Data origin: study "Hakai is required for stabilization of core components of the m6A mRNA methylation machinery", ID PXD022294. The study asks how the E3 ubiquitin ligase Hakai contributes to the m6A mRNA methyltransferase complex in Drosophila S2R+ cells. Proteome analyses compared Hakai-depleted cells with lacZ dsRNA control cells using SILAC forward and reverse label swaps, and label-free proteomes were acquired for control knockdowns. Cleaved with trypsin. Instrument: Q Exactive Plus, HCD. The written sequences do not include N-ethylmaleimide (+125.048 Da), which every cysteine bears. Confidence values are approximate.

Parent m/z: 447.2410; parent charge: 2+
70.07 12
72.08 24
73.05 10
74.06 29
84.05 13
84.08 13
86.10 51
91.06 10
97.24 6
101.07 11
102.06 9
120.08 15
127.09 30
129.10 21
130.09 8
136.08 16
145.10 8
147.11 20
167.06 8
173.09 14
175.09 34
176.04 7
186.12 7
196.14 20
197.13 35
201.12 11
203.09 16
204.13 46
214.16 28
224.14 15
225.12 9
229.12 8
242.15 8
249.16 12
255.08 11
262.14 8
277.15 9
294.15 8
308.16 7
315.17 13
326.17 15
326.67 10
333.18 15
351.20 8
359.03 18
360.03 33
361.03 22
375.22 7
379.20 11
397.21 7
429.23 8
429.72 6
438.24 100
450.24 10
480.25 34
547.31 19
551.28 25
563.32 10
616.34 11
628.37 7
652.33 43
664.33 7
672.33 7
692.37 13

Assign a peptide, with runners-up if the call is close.
1) QLTAFQ(deam)GK 99%

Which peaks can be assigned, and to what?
{"438.24": "parent-H2O++", "86.10": "imm. L/I", "204.13": "y(2)", "652.33": "y(6)", "480.25": "y(4)", "74.06": "imm. T", "214.16": "a(2)", "551.28": "y(5)", "129.10": "y(1)-H2O", "147.11": "y(1)", "120.08": "imm. F", "224.14": "b(2)-H2O", "333.18": "y(3)", "326.17": "b(3)-NH3", "173.09": "internal TA", "84.08": "imm. K-NH3", "315.17": "y(3)-H2O", "84.05": "imm. Q-NH3", "101.07": "a(1)", "326.67": "y(6)++", "225.12": "b(2)-NH3", "242.15": "b(2)", "145.10": "internal TA-CO", "130.09": "y(1)-NH3", "186.12": "y(2)-H2O", "397.21": "b(4)-NH3", "672.33": "b(6)-H2O"}

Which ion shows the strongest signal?
The peak at m/z 438.24 comes from parent-H2O++, that is, the whole peptide after loss of water.